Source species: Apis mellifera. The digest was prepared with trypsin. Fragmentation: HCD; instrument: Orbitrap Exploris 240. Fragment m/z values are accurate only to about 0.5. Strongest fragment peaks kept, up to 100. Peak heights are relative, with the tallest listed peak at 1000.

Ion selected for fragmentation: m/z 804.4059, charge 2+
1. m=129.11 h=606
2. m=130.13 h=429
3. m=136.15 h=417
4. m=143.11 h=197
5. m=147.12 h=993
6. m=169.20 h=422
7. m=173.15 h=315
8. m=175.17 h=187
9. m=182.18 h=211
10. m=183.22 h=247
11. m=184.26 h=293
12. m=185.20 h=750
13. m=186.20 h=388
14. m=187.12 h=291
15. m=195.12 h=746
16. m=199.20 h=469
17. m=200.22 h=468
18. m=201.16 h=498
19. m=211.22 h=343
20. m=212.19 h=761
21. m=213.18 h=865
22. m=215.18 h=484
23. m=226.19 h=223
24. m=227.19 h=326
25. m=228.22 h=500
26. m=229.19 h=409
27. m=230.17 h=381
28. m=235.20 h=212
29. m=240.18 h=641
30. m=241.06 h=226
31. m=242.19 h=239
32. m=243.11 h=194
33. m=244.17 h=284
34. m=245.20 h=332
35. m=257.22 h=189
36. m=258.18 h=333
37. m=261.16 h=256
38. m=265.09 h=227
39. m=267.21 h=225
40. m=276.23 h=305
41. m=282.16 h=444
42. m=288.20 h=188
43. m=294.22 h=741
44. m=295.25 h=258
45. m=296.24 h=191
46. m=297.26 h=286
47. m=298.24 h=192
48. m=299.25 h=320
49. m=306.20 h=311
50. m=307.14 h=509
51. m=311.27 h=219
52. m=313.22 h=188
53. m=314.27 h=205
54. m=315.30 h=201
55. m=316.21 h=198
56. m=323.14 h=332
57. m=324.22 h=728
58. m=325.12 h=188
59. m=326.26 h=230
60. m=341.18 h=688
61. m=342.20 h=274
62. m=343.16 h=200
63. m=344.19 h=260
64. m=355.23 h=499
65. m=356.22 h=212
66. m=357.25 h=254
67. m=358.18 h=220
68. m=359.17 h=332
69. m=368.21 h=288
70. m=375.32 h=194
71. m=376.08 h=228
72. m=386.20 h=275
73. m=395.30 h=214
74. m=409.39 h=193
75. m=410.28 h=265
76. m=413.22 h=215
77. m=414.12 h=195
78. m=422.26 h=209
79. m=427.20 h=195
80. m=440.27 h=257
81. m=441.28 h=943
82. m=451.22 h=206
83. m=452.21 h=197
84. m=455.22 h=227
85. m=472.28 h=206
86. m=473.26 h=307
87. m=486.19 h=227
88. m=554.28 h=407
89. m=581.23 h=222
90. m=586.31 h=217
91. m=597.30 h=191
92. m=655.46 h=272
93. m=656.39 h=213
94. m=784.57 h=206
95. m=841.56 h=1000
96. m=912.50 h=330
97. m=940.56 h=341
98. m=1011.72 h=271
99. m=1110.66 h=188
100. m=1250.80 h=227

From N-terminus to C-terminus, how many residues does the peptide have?
The peptide has 13 residues.

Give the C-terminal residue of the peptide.
It is lysine (K).

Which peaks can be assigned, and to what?
y1+ (147.12) | y2+ (294.22) | y3+ (441.28) | y4+ (554.28) | y5+ (655.46) | y6+ (784.57) | y7+ (912.50) | y8+ (1011.72) | b2+ (212.19) | b3+ (341.18) | b5+ (597.30) | y1-H2O+ (129.11) | y2-H2O+ (276.23) | b2-NH3+ (195.12) | b3-H2O+ (323.14) | b4-H2O+ (451.22) | a3+ (313.22)

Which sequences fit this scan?
NPEQQVQETIFFK (prob. 99%)

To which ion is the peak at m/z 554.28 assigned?
The peak at m/z 554.28 is assigned to y4+, which represents the last 4 residues (IFFK), charge 1+.

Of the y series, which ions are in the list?
y1, y2, y3, y4, y5, y6, y7 and y8.

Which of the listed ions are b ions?
b2, b3 and b5.

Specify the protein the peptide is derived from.
Nuclear pore complex protein Nup133 (LOC411735, A0A7M7ITQ0), residues 1070 to 1082.